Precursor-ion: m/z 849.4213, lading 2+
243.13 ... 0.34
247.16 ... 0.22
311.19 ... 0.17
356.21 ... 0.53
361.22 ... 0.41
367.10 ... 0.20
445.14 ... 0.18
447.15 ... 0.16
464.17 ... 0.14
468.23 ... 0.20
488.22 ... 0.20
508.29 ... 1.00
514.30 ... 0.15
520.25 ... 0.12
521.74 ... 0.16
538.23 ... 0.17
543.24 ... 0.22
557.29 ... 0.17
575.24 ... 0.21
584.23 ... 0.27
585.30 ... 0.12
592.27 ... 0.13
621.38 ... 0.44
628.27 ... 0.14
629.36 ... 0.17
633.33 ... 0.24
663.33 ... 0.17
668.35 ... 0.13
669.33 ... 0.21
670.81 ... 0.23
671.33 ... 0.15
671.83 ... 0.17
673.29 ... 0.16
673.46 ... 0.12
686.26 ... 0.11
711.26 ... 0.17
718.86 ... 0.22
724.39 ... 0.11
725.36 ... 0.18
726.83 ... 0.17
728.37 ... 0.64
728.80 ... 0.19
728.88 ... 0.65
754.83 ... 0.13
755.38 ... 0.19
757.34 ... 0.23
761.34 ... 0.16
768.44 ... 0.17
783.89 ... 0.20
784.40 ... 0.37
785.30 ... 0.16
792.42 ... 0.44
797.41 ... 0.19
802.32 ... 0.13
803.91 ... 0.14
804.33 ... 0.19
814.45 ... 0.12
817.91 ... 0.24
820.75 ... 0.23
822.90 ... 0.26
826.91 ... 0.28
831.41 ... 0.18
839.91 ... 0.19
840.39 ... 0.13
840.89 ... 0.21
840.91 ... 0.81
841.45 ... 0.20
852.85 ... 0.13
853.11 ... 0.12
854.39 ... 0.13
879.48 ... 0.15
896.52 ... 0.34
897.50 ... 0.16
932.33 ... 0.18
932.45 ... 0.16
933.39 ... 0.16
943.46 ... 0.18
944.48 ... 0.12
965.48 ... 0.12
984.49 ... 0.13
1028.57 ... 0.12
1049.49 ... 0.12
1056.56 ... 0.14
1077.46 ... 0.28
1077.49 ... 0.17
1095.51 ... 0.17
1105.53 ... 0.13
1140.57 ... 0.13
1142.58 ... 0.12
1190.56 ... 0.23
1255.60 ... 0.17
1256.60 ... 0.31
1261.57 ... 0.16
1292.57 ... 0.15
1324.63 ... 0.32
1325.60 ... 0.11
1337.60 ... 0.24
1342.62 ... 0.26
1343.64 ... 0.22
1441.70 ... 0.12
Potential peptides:
- [Carbamidomethyl]-GQLSDDEKFLFVDK [likely, 70%]
- none of these [long shot, 30%]
What each peak is: 508.29 y_4, 768.44 y_6 +FL, 896.52 y_7 +K, 1140.57 y_9 +DE, 1255.60 y_10 +D, 671.83 y_11²⁺ +S, 728.37 y_12²⁺ +L, 673.29 b_6, 802.32 b_7 +E, 1077.49 b_9 +KF, 1190.56 b_10 +L, 669.33 b_11²⁺ +F, 718.86 b_12²⁺ +V, 1324.63 y_11-H2O, 1325.60 y_11-NH3, 663.33 y_11-NH3²⁺, 783.89 y_13-NH3²⁺, 785.30 b_7-NH3, 1049.49 a_9, 840.91 prec-NH3²⁺, 728.88 y_12²⁺+i, 784.40 y_13-NH3²⁺+i

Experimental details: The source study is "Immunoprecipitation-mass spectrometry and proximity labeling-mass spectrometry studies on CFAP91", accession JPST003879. Sample origin: Mus musculus. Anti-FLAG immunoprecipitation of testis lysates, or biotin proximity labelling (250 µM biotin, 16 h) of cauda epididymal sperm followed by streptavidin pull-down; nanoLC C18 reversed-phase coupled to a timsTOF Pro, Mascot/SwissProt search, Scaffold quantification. The digestion used trypsin.